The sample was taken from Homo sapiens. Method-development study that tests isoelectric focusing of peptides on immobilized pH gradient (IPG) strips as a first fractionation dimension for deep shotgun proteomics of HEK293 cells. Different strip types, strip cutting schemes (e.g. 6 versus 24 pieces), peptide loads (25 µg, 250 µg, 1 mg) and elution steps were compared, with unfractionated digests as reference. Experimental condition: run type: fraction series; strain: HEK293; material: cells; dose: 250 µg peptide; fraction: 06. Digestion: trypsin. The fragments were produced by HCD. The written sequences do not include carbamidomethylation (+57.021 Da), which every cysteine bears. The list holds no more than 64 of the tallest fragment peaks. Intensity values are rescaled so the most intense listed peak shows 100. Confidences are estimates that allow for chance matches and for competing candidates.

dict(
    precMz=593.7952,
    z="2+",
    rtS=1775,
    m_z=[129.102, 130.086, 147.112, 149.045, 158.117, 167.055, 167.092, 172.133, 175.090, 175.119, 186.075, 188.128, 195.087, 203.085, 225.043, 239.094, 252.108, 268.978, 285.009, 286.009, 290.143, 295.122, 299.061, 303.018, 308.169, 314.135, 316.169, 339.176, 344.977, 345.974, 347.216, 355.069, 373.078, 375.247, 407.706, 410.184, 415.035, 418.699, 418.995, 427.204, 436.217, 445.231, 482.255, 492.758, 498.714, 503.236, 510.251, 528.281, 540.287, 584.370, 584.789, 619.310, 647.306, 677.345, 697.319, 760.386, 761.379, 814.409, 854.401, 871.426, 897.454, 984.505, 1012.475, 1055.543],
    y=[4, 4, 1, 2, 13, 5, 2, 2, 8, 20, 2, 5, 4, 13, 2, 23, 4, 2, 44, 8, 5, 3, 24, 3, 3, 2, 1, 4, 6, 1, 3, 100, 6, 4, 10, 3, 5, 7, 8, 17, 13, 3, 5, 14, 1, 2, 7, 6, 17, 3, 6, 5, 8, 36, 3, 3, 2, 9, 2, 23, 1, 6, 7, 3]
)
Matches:
#1 MAIGHHIHDR (confident)
Matched intensity: 47%; Bond coverage: 9 of 9; From protein: Myeloid leukemia factor 1 (MLF1, P58340); Protein positions: 154-163; Neutral mass: 1185.576 Da; Order taken from the database: none
Peak annotations:
677.345  y5
871.426  y7
175.119  y1
540.287  y4
427.204  y3
492.758  y8^2
436.217  y7^2
203.085  b2
407.706  y6^2
814.409  y6
175.090  a2
647.306  b6
1012.475  b9
510.251  b5
528.281  y9^2
984.505  y8
584.789  p-H2O^2
290.143  y2
482.255  a5
619.310  a6
339.176  y5^2
195.087  int. GH
445.231  int. IGHH
1055.543  y9
760.386  b7
308.169  int. IGH
167.092  int. GH-CO
503.236  int. HIHD
854.401  y7-NH3
316.169  b3
897.454  b8